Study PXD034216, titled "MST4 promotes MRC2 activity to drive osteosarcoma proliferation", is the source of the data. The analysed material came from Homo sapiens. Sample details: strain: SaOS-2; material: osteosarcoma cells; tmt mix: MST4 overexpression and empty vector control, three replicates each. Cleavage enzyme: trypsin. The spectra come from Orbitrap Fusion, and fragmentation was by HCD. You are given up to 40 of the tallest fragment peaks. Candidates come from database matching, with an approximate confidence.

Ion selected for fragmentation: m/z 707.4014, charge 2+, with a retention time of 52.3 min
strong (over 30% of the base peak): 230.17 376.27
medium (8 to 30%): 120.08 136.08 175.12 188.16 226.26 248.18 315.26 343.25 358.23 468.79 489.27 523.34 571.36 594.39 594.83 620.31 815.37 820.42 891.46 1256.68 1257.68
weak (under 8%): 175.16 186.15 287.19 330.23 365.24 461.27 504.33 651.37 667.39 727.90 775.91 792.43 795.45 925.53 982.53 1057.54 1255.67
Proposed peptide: [TMT6plex]-GAMMSIAFK[TMT6plex], secure
Chemical formula: C58[13C]8H110N12[15N]2O15S2 | Error: -3.0 ppm
Annotation: imm F at 120.08; cleaved tag at 230.17; b1 at 287.19; a2 at 330.23; b2 at 358.23; y1 at 376.27; a3 at 461.27; b3 at 489.27; y2 at 523.34; y3 at 594.39; b4 at 620.31; a6 at 792.43; b6 at 820.42; b7 at 891.46; y6 at 925.53